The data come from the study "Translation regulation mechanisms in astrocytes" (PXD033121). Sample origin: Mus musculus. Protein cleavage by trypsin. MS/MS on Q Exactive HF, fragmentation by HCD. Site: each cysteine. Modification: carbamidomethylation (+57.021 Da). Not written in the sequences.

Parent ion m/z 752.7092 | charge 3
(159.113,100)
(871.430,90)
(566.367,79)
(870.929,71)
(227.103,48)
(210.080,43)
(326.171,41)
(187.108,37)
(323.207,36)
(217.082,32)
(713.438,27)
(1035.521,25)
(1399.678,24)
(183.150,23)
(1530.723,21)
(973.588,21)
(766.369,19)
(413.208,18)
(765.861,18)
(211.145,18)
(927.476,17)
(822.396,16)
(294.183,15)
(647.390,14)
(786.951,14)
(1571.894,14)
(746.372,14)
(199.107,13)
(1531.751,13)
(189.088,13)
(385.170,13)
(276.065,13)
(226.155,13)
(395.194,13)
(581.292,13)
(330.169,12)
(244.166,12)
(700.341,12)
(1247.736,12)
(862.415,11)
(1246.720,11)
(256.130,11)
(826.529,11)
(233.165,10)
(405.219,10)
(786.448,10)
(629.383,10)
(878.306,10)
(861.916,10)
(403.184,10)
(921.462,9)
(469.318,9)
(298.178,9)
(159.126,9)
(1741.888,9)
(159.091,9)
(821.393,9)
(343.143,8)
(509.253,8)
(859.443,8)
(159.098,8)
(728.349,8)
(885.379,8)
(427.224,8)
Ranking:
1) SVSELPIMHQDW[+15.9949]LNGKE[-18.0106]FK: 25%
2) SVSELPIMH[+15.9949]QDWLNGKE[-18.0106]FK: 15%
Annotated peaks (first sequence): a2 at 159.113, y14++ iso1 at 871.430, y14++ at 870.929, b2 at 187.108, y17++ at 1035.521, y11 at 1399.678, y12 at 1530.723, y12++ iso1 at 766.369, y12++ at 765.861, y15++ at 927.476, y13++ at 822.396, y2 at 294.183, b4-H2O at 385.170, internal SEL at 330.169, y11++ at 700.341, b15++ at 862.415, b3-H2O at 256.130, y3 at 405.219, y14-H2O++ at 861.916, b4 at 403.184, imm(W) at 159.091, internal SELP at 427.224